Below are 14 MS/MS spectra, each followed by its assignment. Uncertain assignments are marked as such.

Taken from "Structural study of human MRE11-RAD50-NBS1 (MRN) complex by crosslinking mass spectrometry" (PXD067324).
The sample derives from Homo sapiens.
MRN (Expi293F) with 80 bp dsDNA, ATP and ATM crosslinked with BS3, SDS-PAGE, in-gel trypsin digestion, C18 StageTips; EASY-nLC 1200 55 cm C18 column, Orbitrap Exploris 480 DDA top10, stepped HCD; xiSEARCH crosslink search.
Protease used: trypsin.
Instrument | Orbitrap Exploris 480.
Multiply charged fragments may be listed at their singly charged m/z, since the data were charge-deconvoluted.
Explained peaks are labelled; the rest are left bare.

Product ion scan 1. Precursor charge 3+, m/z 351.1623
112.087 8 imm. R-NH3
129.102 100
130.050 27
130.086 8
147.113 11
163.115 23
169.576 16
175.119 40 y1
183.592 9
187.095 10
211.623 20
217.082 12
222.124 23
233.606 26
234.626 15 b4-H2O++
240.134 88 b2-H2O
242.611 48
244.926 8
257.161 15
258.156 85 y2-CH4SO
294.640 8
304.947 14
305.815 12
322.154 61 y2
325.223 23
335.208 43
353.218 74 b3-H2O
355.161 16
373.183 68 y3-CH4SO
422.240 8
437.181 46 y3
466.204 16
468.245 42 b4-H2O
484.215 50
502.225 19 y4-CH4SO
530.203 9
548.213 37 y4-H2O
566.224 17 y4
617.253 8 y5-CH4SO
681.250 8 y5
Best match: EKIN(deam)EDM(ox)R
Estimated probability: 99%
Not ruled out: none found
Calculated monoisotopic mass: 1050.4652 Da; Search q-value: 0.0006

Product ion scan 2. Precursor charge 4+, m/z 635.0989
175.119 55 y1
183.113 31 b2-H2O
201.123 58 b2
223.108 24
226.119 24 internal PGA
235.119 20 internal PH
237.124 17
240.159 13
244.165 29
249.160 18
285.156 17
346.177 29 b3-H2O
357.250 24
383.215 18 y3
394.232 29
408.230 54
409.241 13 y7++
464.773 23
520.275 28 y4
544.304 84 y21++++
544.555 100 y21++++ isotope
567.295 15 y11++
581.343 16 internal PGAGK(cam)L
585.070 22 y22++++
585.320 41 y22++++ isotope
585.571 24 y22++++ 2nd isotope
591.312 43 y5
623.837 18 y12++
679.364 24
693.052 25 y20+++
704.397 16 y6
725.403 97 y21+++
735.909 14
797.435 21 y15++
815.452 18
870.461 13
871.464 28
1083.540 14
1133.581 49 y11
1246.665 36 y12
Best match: VTYPGAGK(cam)LPHIIGGSDLIAHHAR
Estimated probability: 60%
Not ruled out: VTYPGAGKLPH(cam)IIGGSDLIAHHAR (prob. 5%)
The site of the modification is ambiguous.

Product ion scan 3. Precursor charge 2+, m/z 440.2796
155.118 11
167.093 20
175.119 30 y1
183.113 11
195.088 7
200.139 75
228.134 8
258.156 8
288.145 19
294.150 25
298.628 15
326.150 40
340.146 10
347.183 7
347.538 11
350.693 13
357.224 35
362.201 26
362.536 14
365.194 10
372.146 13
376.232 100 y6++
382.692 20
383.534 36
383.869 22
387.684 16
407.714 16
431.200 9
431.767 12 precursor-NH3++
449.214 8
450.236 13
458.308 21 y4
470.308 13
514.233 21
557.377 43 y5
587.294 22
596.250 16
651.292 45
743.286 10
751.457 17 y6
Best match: KH(cam)VGLLR
Estimated probability: 60%
Not ruled out: none found

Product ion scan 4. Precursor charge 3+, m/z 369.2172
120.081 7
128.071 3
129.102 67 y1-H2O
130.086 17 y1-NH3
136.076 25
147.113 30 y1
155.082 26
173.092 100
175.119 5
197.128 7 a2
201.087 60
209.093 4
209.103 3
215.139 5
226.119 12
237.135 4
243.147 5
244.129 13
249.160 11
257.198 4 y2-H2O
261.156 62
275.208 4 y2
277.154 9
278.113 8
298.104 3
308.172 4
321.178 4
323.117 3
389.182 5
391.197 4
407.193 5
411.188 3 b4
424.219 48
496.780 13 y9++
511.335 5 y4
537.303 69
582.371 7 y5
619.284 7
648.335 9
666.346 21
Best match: LQ(-nh3)GEIAHVKK
Estimated probability: 40%
Not ruled out: none found

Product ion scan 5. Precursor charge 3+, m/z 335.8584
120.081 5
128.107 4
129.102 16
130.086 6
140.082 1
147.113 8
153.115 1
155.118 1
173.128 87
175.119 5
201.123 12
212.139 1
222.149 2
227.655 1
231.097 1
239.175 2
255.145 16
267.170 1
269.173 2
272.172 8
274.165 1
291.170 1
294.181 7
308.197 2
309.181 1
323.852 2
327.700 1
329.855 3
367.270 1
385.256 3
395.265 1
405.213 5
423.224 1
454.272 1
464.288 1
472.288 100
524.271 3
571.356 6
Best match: none found

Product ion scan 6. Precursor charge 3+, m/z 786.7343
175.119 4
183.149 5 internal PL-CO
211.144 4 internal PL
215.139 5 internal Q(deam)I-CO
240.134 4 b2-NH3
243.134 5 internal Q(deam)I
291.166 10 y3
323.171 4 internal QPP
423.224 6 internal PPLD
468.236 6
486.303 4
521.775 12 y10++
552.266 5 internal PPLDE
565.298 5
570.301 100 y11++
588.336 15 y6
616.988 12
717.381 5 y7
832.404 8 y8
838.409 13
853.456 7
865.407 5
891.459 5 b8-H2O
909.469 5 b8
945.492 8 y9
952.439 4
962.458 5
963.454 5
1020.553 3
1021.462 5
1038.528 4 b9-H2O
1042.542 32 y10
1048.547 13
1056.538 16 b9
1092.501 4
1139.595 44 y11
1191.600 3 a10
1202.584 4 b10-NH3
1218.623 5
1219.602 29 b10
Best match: KQPPQ(deam)IESFYPPLDEPSIGSK
Estimated probability: 45%
Not ruled out: KQ(deam)PPQIESFYPPLDEPSIGSK (prob. 35%)
The site of the modification is ambiguous.

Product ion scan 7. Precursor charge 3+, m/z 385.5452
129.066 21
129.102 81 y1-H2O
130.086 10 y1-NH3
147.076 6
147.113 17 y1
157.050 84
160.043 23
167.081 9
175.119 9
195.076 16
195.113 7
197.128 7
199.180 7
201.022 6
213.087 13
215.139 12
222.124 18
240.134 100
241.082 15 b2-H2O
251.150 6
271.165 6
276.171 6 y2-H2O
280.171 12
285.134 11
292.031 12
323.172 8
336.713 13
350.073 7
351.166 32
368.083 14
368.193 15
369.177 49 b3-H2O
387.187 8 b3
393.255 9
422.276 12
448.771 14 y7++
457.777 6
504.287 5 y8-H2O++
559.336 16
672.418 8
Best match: EEKIIE(-h2o)HFK
Estimated probability: 25%
Not ruled out: E(-h2o)EKIIEHFK (prob. 5%); EE(-h2o)KIIEHFK (prob. 5%)
The site of the modification is ambiguous.

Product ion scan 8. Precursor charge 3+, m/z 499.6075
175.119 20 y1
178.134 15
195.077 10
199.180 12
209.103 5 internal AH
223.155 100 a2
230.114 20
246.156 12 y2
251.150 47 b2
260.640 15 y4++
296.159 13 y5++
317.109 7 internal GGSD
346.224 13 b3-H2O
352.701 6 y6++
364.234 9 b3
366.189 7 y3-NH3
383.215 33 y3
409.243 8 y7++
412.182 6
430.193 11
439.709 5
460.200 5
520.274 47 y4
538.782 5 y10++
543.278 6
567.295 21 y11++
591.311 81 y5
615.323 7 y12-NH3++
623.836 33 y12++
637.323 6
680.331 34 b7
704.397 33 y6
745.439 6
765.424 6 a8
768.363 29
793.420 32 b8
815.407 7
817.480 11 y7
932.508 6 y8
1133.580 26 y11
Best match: HIIGGSDLIAHHAR
Estimated probability: 99%
Not ruled out: none found
Calculated monoisotopic mass: 1495.8008 Da; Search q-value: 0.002; Peptide ends: one end was not made by the enzyme

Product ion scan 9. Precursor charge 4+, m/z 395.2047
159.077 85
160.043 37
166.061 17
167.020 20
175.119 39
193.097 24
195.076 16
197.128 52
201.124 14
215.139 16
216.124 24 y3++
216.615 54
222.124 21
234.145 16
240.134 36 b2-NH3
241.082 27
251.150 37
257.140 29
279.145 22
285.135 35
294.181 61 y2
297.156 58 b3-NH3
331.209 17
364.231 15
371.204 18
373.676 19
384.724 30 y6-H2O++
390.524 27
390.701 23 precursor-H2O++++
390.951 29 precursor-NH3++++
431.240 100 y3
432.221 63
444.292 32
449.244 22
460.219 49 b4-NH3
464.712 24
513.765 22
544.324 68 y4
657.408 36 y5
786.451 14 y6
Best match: QKGYEE(cam)EIIHFK
Estimated probability: 30%
Not ruled out: QKGYE(cam)EEIIHFK (prob. 30%); QK(cam)GYEEEIIHFK (prob. 5%)
The site of the modification is ambiguous.

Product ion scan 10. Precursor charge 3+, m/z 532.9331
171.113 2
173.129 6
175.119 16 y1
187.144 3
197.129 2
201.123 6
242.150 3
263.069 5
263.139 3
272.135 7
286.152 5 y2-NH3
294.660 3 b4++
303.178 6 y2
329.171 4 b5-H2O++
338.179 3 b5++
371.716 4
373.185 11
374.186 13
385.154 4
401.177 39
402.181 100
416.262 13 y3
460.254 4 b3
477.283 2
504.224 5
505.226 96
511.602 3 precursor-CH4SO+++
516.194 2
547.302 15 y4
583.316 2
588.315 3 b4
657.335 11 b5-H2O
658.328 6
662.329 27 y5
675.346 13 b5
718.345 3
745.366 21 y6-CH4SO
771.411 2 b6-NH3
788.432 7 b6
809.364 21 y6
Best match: KW(diox)IQSIM(ox)DMLQR
Estimated probability: 85%
Not ruled out: none found
Calculated monoisotopic mass: 1595.7800 Da; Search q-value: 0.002

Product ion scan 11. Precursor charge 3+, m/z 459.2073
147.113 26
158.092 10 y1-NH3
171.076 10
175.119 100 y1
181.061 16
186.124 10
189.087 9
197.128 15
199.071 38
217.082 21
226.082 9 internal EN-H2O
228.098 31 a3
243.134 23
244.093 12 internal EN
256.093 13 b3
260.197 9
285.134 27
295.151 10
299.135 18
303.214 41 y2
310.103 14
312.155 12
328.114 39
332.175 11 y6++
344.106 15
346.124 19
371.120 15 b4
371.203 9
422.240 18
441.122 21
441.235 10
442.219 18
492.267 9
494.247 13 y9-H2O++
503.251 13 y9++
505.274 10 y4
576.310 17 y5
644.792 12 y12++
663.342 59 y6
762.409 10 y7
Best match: SD(-h2o)ADENVSASDKR
Estimated probability: 45%
Not ruled out: SDAD(-h2o)ENVSASDKR (prob. 25%); SDADE(-h2o)NVSASDKR (prob. 10%); S(-h2o)DADENVSASDKR (prob. 5%)
The site of the modification is ambiguous.

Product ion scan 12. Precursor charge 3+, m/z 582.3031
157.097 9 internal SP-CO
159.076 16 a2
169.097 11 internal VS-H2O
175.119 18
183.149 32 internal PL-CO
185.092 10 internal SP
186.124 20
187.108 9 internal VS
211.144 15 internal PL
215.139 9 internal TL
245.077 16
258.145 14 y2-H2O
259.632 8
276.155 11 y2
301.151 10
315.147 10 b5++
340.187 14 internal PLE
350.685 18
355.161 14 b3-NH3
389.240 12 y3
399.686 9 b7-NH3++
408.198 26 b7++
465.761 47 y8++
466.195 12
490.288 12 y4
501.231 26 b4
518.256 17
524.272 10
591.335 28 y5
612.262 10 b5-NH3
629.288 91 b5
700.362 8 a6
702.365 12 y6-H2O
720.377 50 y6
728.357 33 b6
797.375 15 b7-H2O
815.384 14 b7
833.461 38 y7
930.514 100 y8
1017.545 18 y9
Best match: DAK(cam)EQVSPLETTLEK
Estimated probability: 40%
Not ruled out: (cam)-DAKEQVSPLETTLEK (prob. 25%)
The site of the modification is ambiguous.

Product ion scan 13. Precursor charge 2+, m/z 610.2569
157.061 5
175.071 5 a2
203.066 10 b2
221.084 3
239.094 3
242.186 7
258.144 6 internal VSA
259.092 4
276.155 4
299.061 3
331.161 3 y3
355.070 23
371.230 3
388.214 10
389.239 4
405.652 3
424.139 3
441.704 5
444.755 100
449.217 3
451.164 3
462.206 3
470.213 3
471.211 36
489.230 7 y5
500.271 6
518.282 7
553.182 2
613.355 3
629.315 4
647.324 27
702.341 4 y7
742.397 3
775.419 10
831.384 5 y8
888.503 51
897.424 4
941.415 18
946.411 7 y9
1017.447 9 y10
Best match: SDADENVSASD(-h2o)K
Estimated probability: 35%
Not ruled out: SDADENVSAS(-h2o)DK (prob. 30%); SDADENVS(-h2o)ASDK (prob. 5%)
The site of the modification is ambiguous.

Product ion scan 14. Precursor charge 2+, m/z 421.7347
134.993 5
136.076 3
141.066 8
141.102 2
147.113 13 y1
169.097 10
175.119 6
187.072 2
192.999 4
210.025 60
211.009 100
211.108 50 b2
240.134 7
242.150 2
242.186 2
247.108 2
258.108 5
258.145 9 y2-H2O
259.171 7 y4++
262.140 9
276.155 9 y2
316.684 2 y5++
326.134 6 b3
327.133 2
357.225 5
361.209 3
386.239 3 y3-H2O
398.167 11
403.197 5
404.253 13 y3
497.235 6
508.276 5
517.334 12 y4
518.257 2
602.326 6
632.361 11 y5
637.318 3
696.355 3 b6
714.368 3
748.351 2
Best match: LN(-nh3)DIKEK
Estimated probability: 75%
Not ruled out: none found